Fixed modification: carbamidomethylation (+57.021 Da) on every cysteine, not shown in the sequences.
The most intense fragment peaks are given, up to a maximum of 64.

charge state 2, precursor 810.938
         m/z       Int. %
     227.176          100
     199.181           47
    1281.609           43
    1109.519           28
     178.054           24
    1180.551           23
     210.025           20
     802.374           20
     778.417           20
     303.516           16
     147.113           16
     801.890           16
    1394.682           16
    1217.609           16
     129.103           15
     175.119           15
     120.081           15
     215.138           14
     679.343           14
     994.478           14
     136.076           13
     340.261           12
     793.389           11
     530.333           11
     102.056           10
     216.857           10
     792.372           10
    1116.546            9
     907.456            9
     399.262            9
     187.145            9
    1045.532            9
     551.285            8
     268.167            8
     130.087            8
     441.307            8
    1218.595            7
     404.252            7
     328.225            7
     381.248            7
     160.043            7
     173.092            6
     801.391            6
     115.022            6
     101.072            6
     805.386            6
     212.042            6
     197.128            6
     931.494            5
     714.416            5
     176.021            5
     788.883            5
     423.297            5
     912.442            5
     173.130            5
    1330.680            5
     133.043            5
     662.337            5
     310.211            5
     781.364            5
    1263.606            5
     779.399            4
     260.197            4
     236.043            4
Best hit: ILITADSEVQM[+15.9949]GSIK
Certainty: confident
Modified residues: oxidation on M11; Calculated mass: 1619.8440 Da; Bonds covered: 12 of 14; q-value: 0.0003; Neutral mass: 1619.861 Da; Stretches of unproven order: G12-S13
Explained peaks: imm. Q 101.07; imm. E 102.06; y1-H2O 129.10; y1-NH3 130.09; y1 147.11; internal TA 173.09; internal IT-CO 187.15; internal IT-H2O 197.13; a2 199.18; internal IT 215.14; b2 227.18; y2 260.20; internal LIT-H2O 310.21; internal LIT 328.23; b3 340.26; internal LITA 399.26; y4 404.25; b4-H2O 423.30; b4 441.31; y5 551.29; y6 679.34; b7 714.42; y7 778.42; y8 907.46; y9 994.48; y10 1109.52; y11 1180.55; b11 1217.61; y12-H2O 1263.61; y12 1281.61; y13-CH4SO 1330.68; y13 1394.68

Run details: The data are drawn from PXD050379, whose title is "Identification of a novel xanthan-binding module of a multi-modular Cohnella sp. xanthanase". Sample from Cohnella sp. The sample: strain: 56 VKM B-36720; genome: JAZDQE000000000; material: culture supernatant (secretome); extract: in-gel tryptic digest. Proteolytic enzyme: trypsin. These are HCD spectra acquired on Q Exactive HF.